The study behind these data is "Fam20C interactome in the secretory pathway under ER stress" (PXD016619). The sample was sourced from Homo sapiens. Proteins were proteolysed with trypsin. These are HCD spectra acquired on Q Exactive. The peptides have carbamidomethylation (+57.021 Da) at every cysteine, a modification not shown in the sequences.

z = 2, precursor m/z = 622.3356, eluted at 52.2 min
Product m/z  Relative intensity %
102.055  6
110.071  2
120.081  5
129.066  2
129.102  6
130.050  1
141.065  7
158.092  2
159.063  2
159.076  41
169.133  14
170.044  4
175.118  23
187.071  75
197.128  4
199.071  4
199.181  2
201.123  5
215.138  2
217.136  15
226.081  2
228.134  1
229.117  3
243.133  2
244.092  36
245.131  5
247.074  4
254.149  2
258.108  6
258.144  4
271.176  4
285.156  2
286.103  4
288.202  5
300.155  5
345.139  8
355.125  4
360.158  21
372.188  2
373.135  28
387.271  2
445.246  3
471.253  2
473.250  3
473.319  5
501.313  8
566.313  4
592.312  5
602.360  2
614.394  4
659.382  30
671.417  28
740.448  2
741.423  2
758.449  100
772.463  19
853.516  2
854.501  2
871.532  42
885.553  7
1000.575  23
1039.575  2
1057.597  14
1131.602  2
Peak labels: 175.118 y1 +R; 288.202 y2 +L; 387.271 y3 +V; 501.313 y4 +N; 614.394 y5 +L; 671.417 y6 +G; 758.449 y7 +S; 871.532 y8 +I; 1000.575 y9 +Q(deam); 1057.597 y10 +G; 187.071 b2 +DA; 244.092 b3 +G; 373.135 b4 +Q(deam); 158.092 y1-NH3; 271.176 y2-NH3; 741.423 y7-NH3; 853.516 y8-H2O; 854.501 y8-NH3; 226.081 b3-H2O; 355.125 b4-H2O; 159.076 a2; 345.139 a4; 129.066 int AG; 201.123 int IS; 215.138 int Q(deam)I-CO; 228.134 int LN; 243.133 int Q(deam)I; 258.108 int AGQ(deam); 258.144 int ISG; 285.156 int GLN; 300.155 int GQ(deam)I; 372.188 int SGLN
ID: DAGQ(deam)ISGLNVLR (very strong)
Species: Homo sapiens; Measured neutral mass: 1242.657 Da; Residues whose order the peaks leave open: D1-A2